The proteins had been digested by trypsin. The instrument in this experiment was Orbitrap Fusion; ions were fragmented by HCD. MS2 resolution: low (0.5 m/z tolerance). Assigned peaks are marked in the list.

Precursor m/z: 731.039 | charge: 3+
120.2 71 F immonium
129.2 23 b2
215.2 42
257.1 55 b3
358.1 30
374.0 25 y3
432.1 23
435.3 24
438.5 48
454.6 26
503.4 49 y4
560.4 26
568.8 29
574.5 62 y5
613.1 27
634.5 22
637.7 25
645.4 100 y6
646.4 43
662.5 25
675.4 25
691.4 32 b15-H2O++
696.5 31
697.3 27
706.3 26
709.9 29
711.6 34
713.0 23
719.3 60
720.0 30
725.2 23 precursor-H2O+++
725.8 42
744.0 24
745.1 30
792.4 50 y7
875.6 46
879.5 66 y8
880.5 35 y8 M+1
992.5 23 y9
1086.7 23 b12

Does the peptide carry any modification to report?
None.

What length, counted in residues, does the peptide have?
22 residues in total.

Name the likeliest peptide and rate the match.
GAQVTGADISADLLSFAAEQAR
P(correct): 99%

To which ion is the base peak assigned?
The ion y6 accounts for m/z 645.4: the last 6 residues (AAEQAR), charge 1+.